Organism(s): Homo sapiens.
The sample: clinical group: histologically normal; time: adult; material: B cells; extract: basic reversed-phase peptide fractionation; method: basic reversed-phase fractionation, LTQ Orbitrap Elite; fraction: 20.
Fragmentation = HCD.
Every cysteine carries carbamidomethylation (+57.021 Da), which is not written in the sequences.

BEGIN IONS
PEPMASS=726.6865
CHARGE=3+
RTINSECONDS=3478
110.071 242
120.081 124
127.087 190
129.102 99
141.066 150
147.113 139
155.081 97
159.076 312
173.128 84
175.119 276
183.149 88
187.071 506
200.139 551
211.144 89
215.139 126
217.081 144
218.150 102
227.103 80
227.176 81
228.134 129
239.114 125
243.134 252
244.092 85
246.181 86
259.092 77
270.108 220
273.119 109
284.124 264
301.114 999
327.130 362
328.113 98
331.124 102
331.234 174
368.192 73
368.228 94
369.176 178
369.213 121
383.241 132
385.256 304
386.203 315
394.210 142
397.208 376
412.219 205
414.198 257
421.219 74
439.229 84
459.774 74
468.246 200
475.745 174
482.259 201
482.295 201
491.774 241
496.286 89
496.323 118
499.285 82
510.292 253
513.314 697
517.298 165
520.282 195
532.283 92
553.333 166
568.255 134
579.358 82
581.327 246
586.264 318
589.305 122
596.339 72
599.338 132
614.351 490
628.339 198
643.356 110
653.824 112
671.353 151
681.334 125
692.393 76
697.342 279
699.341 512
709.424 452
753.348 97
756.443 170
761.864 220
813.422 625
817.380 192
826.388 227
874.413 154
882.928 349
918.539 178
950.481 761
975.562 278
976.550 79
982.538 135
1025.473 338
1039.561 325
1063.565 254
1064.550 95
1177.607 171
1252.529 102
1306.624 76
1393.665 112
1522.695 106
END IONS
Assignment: GENILEESENLHNADQPLR (secure)
Modifications: none; Calculated mass: 2177.0349 Da; Error: +1.3 ppm; Share of listed intensity explained: 41%; Bonds covered: 15 of 18; Measured neutral mass: 2177.038 Da; Stretches of unproven order: G1-E2, N13-A14, P17-L18
Fragment assignments:
- b3+, 301.114
- y8+, 950.481
- y4+, 513.314
- y7+, 813.422
- b2+, 187.071
- y15++, 882.928
- a4+, 386.203
- a2+, 159.076
- y3+, 385.256
- y12++, 697.342
- y1+, 175.119
- b4+, 414.198
- y9+, 1063.565
- immonium H, 110.071
- y14++, 826.388
- y13++, 761.864
- y5+, 628.339
- y14-H2O++, 817.380
- y8++, 475.745
- y10+, 1177.607
- y15-NH3++, 874.413
- y10++, 589.305
- y11++, 653.824
- a3+, 273.119
- internal SEN, 331.124
- y13-NH3++, 753.348
- y3-NH3+, 368.228
- y9++, 532.283
- y4-NH3+, 496.286